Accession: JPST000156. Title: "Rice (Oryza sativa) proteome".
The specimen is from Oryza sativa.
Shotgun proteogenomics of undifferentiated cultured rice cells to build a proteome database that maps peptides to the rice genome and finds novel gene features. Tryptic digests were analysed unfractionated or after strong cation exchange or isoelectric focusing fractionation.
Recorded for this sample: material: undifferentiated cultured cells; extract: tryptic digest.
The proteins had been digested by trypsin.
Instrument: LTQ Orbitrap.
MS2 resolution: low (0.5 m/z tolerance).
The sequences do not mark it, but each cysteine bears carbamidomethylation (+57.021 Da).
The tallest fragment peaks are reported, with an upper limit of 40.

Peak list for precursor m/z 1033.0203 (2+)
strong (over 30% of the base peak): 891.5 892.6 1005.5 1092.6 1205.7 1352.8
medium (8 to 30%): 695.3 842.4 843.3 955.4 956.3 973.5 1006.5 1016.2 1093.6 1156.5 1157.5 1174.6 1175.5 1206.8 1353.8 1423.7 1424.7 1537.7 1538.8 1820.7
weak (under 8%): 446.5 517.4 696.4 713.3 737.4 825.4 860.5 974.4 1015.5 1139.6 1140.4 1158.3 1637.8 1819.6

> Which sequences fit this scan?
TPTEVNAFLSNPGGYATVAR
Certainty: almost certain, 99%

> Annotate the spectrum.
y4 (446.5), y5 (517.4), b7-H2O (695.3), b7 (713.3), y7 (737.4), b8-H2O (842.4), b8 (860.5), y9 (891.5), y9 iso1 (892.6), b9-H2O (955.4), b9-NH3 (956.3), b9 (973.5), b9 iso1 (974.4), y10 (1005.5), y10 iso1 (1006.5), y11 (1092.6), y11 iso1 (1093.6), b11-H2O (1156.5), b11-NH3 (1157.5), b11 (1174.6), b11 iso1 (1175.5), y12 (1205.7), y12 iso1 (1206.8), y13 (1352.8), y13 iso1 (1353.8), y14 (1423.7), y14 iso1 (1424.7), y15 (1537.7), y15 iso1 (1538.8)

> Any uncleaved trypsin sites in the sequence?
Missed cleavages: none.

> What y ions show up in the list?
y4, y5, y7, y9, y10, y11, y12, y13, y14 and y15.

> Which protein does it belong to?
E1 ubiquitin-activating enzyme (OsJ_34931, B9GBE8), residues 667 to 686 (other genes whose proteins hold it: 3).